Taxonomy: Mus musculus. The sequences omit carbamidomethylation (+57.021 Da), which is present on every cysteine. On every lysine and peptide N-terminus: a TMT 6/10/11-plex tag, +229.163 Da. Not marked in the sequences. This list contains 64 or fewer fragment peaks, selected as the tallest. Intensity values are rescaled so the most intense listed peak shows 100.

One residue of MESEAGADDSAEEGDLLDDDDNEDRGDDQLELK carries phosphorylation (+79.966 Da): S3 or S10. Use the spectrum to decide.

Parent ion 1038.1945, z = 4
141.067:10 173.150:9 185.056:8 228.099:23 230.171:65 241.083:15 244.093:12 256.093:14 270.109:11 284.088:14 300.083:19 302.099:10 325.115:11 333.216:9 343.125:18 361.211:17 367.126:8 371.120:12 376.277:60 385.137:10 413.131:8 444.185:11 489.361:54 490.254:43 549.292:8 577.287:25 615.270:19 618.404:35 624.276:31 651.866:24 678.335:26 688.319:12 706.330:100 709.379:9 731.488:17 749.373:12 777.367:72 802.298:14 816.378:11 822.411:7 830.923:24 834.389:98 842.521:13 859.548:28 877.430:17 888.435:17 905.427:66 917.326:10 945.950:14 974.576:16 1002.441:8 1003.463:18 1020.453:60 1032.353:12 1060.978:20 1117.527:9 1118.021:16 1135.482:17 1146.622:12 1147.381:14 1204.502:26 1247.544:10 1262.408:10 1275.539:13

What is seen for b4 at 706.330, b5 at 777.367 and b6 at 834.389 fits S10 and does not fit S3. The modification sits at S10, so the peptide is MESEAGADDS[Phospho]AEEGDLLDDDDNEDRGDDQLELK.

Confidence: 99%
Assignments:
ion	m/z
tag ion	230.171
int. NE	244.093
int. ADD	302.099
a1	333.216
b1	361.211
y1	376.277
int. DRGD	444.185
y2	489.361
b2	490.254
a3	549.292
b3	577.287
y3	618.404
y9 2+	651.866
a4	678.335
b4-H2O	688.319
b4	706.330
y10 2+	709.379
y4	731.488
a5	749.373
b5	777.367
b6-H2O	816.378
y12-NH3 2+	822.411
y12 2+	830.923
b6	834.389
y5-NH3	842.521
y5	859.548
a7	877.430
y13 2+	888.435
b7	905.427
y14 2+	945.950
y6	974.576
b8-H2O	1002.441
y15 2+	1003.463
b8	1020.453
y16 2+	1060.978
y17 2+	1117.527
y17 2+ M+1	1118.021
b9	1135.482
y8	1146.622
b10-H3PO4	1204.502
b11-H3PO4	1275.539